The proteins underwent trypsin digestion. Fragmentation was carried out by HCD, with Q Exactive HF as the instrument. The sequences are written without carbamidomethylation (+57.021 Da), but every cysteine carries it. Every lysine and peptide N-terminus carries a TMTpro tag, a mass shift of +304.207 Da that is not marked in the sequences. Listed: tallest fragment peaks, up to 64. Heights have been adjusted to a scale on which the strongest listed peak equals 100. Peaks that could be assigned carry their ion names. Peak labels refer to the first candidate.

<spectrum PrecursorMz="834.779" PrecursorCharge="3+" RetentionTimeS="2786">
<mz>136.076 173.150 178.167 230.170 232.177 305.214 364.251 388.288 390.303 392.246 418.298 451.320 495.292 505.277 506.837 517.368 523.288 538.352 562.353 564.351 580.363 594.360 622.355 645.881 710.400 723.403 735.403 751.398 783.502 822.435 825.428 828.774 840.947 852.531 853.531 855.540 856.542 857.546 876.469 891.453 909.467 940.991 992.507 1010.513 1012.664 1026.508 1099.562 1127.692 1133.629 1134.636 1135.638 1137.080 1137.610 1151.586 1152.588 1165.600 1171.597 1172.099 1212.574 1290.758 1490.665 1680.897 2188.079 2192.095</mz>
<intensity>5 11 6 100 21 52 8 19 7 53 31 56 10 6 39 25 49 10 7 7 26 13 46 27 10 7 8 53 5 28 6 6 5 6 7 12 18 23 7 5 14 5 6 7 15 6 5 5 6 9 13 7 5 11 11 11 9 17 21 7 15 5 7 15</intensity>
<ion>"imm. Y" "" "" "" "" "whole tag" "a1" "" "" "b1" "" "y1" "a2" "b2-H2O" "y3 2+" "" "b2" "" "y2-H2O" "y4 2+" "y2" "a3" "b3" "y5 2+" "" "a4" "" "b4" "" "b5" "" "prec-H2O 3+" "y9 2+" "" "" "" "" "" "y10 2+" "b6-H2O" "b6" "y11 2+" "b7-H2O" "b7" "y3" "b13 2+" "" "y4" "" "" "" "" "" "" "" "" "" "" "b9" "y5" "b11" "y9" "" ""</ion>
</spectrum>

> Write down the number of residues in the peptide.
14 residues in total.

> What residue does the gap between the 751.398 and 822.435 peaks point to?
The spacing comes out at 71.037. That corresponds to alanine (A), residue mass 71.037.

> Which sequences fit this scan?
SMVEASTSDYDKEK - confident

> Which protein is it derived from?
Chaperonin CPN60-like 1, mitochondrial (At2g33210, Q8L7B5), residues 382 to 395; number of other genes with the same peptide: 3.

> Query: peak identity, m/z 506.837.
The peak at m/z 506.837 is y3 2+: the last 3 residues (KEK), charge 2+.

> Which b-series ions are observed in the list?
b1, b2, b3, b4, b5, b6, b7, b9, b11 and b13.

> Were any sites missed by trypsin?
The chain stayed uncut after K12, which makes 1.